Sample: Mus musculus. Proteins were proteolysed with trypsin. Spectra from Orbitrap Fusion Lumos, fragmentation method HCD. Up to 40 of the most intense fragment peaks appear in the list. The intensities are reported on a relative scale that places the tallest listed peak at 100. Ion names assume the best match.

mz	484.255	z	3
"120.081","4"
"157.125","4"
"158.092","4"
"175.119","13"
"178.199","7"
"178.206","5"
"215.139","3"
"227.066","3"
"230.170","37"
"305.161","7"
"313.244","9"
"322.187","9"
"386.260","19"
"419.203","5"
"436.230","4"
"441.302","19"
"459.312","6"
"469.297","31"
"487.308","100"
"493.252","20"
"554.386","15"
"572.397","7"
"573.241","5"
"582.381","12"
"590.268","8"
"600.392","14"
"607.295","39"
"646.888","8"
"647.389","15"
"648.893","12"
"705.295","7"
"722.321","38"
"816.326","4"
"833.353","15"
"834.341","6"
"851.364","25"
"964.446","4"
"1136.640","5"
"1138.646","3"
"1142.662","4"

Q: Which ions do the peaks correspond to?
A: 175.119 y1 +R, 322.187 y2 +F, 436.230 y3 +N, 493.252 y4 +G, 607.295 y5 +N, 722.321 y6 +D, 851.364 y7 +E, 964.446 y8 +I, 487.308 b2 +EK[+229.1629], 600.392 b3 +I, 158.092 y1-17, 305.161 y2-17, 419.203 y3-17, 590.268 y5-17, 705.295 y6-17, 833.353 y7-18, 834.341 y7-17, 469.297 b2-18, 582.381 b3-18, 459.312 a2, 572.397 a3, 120.081 immonium F, 230.170 tag ion

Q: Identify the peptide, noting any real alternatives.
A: EK[+229.1629]IEDNGNFR
Match probability: 99%

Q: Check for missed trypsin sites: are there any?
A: 1 found, after K2.